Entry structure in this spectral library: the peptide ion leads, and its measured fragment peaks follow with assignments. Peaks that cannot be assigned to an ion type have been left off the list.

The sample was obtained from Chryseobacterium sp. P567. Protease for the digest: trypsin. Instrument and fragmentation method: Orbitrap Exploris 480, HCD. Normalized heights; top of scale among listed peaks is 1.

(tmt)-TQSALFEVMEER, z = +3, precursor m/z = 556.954
120.081 / 1.000 <Imm-F>
158.092 / 0.049 <y1-NH3>
175.119 / 0.209 <y1>
201.123 / 0.035 <internal-EV-CO>
203.122 / 0.025 <internal-VM-CO>
229.118 / 0.031 <internal-EV>
230.170 / 0.067 <cleaved tag>
231.116 / 0.019 <internal-VM>
233.095 / 0.018 <internal-ME-CO>
233.165 / 0.055 <internal-LF-CO>
249.123 / 0.109 <internal-FE-CO>
261.091 / 0.044 <internal-ME>
261.160 / 0.024 <internal-LF>
277.118 / 0.132 <internal-FE>
287.135 / 0.045 <y2-NH3>
304.162 / 0.231 <y2>
331.218 / 0.046 <b1>
376.187 / 0.026 <internal-FEV>
390.134 / 0.021 <internal-MEE>
415.193 / 0.021 <y3-H2O>
416.178 / 0.021 <y3-NH3>
431.282 / 0.018 <a2>
433.204 / 0.139 <y3>
459.277 / 0.113 <b2>
518.313 / 0.058 <a3>
528.297 / 0.178 <b3-H2O>
546.308 / 0.379 <b3>
547.219 / 0.041 <y4-NH3>
564.244 / 0.340 <y4>
589.351 / 0.179 <a4>
599.334 / 0.077 <b4-H2O>
617.345 / 0.831 <b4>
663.313 / 0.449 <y5>
702.433 / 0.080 <a5>
730.429 / 0.616 <b5>
774.344 / 0.080 <y6-H2O>
792.354 / 0.345 <y6>
849.500 / 0.026 <a6>
877.497 / 0.108 <b6>
939.423 / 0.283 <y7>
978.549 / 0.018 <a7>
1006.538 / 0.108 <b7>
1052.507 / 0.066 <y8>
Estimated confidence: 0.99

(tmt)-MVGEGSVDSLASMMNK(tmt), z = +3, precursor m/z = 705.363
173.128 / 0.076 <internal-SL-CO>
191.085 / 0.059 <internal-SM-CO>
201.123 / 0.059 <internal-SL>
203.066 / 0.086 <internal-DS>
215.102 / 0.104 <internal-VD>
219.080 / 0.052 <internal-SM>
230.170 / 0.530 <cleaved tag>
284.124 / 0.125 <internal-SVD-H2O>
302.134 / 0.096 <internal-SVD>
359.156 / 0.062 <internal-GSVD>
361.211 / 0.102 <b1>
376.276 / 0.534 <y1>
460.279 / 0.208 <b2>
473.292 / 0.079 <y2-NH3>
490.318 / 0.809 <y2>
517.300 / 0.107 <b3>
604.331 / 0.067 <y3-NH3>
621.359 / 1.000 <y3>
646.343 / 0.325 <b4>
703.364 / 0.290 <b5>
752.399 / 0.348 <y4>
762.400 / 0.071 <a6>
772.386 / 0.471 <b6-H2O>
790.395 / 0.793 <b6>
839.430 / 0.646 <y5>
871.453 / 0.086 <b7-H2O>
889.463 / 0.243 <b7>
892.455 / 0.079 <y6-H2O>
910.467 / 0.380 <y6>
1004.491 / 0.412 <b8>
1073.513 / 0.632 <b9-H2O>
1091.523 / 0.507 <b9>
1204.607 / 0.079 <b10>
1344.666 / 0.098 <b12-H2O>
Estimated confidence: 0.99

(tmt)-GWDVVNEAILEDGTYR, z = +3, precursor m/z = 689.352
136.075 / 0.228 <Imm-Y>
175.119 / 0.234 <y1>
214.118 / 0.145 <internal-VN>
216.098 / 0.075 <internal-NE-CO>
226.082 / 0.185 <internal-NE-H2O>
230.170 / 0.402 <cleaved tag>
244.092 / 0.367 <internal-NE>
315.130 / 0.092 <internal-NEA>
321.155 / 0.080 <y2-NH3>
343.160 / 0.073 <internal-VNE>
496.251 / 0.526 <y4>
588.297 / 0.796 <b3>
611.277 / 0.280 <y5>
669.361 / 0.357 <b4-H2O>
687.366 / 1.000 <b4>
740.320 / 0.482 <y6>
786.433 / 0.670 <b5>
853.403 / 0.653 <y7>
900.476 / 0.291 <b6>
948.475 / 0.261 <y8-H2O>
966.488 / 0.300 <y8>
1029.518 / 0.212 <b7>
1037.524 / 0.152 <y9>
1100.556 / 0.247 <b8>
Estimated confidence: 0.99

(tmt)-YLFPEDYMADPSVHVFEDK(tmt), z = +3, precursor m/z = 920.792
110.071 / 0.605 <Imm-H>
120.081 / 0.080 <Imm-F>
136.076 / 0.390 <Imm-Y>
157.097 / 0.038 <internal-PS-CO>
167.081 / 0.072 <internal-PS-H2O>
185.092 / 0.083 <internal-PS>
199.108 / 0.055 <internal-PE-CO>
209.139 / 0.181 <internal-VH-CO>
227.102 / 0.122 <internal-PE>
230.170 / 0.520 <cleaved tag>
237.134 / 0.187 <internal-VH>
266.150 / 0.044 <internal-PSV-H2O>
284.124 / 0.041 <internal-ADP>
284.160 / 0.040 <internal-PSV>
342.129 / 0.142 <internal-PED>
365.238 / 0.056 <a1>
376.276 / 0.648 <y1>
393.232 / 0.235 <b1>
421.219 / 0.154 <internal-PSVH>
478.323 / 0.050 <a2>
491.302 / 0.165 <y2>
502.274 / 0.230 <y6++>
505.193 / 0.050 <internal-PEDY>
506.317 / 0.357 <b2>
520.288 / 0.106 <internal-PSVHV>
620.345 / 0.213 <y3>
625.391 / 0.070 <a3>
643.850 / 0.271 <y9++>
653.386 / 0.598 <b3>
767.413 / 1.000 <y4>
866.481 / 0.471 <y5>
879.481 / 0.078 <b5>
994.506 / 0.508 <b6>
1003.540 / 0.266 <y6>
1129.571 / 0.042 <a7>
1157.570 / 0.200 <b7>
1286.696 / 0.147 <y9>
1359.641 / 0.075 <b9>
1474.675 / 0.365 <b10>
Estimated confidence: 0.99

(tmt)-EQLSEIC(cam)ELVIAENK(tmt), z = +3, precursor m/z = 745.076
133.043 / 0.291 <Imm-C(cam)>
157.134 / 0.045 <internal-IA-CO>
185.128 / 0.040 <internal-IA>
185.165 / 0.075 <internal-LV-CO>
199.071 / 0.154 <internal-SE-H2O>
201.087 / 0.029 <internal-AE>
213.160 / 0.051 <internal-LV>
215.139 / 0.036 <internal-EI-CO>
217.082 / 0.032 <internal-SE>
230.170 / 0.335 <cleaved tag>
243.134 / 0.033 <internal-EI>
262.085 / 0.072 <internal-C(cam)E-CO>
274.122 / 0.042 <internal-IC(cam)>
290.080 / 0.415 <internal-C(cam)E>
359.213 / 0.029 <b1>
376.276 / 0.242 <y1>
403.164 / 0.175 <internal-EIC(cam)>
473.292 / 0.043 <y2-NH3>
487.271 / 0.102 <b2>
490.318 / 0.523 <y2>
600.355 / 0.243 <b3>
602.335 / 0.050 <y3-NH3>
619.361 / 0.667 <y3>
669.376 / 0.058 <b4-H2O>
672.388 / 0.031 <y4-H2O>
673.372 / 0.063 <y4-NH3>
687.387 / 0.191 <b4>
690.398 / 0.982 <y4>
785.472 / 0.034 <y5-H2O>
786.457 / 0.044 <y5-NH3>
788.434 / 0.059 <a5>
798.418 / 0.082 <b5-H2O>
803.481 / 0.723 <y5>
816.428 / 1.000 <b5>
901.519 / 0.048 <a6>
902.549 / 0.204 <y6>
911.500 / 0.052 <b6-H2O>
929.512 / 0.812 <b6>
1015.632 / 0.044 <y7>
1089.543 / 0.145 <b7>
1190.592 / 0.059 <a8>
1218.586 / 0.595 <b8>
1331.670 / 0.180 <b9>
1430.739 / 0.054 <b10>
Estimated confidence: 0.99

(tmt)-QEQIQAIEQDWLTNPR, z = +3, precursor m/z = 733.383
159.092 / 0.267 <Imm-W>
175.119 / 0.112 <y1>
200.103 / 0.061 <internal-QA>
230.170 / 0.276 <cleaved tag>
242.150 / 0.085 <internal-QI>
243.134 / 0.060 <internal-IE>
255.145 / 0.181 <y2-NH3>
272.172 / 0.393 <y2>
358.229 / 0.109 <b1>
369.188 / 0.067 <y3-NH3>
386.214 / 0.157 <y3>
587.334 / 0.071 <a3>
600.346 / 0.313 <y5>
615.330 / 1.000 <b3>
700.418 / 0.132 <a4>
728.414 / 0.563 <b4>
786.425 / 0.504 <y6>
856.471 / 0.519 <b5>
899.516 / 0.059 <a6>
901.452 / 0.274 <y7>
927.508 / 0.629 <b6>
1012.484 / 0.064 <y8-NH3>
1029.510 / 0.277 <y8>
1040.593 / 0.194 <b7>
1140.543 / 0.088 <y9-H2O>
1158.553 / 0.329 <y9>
1169.636 / 0.077 <b8>
1271.636 / 0.104 <y10>
1342.672 / 0.112 <y11>
1412.722 / 0.088 <b10>
Estimated confidence: 0.99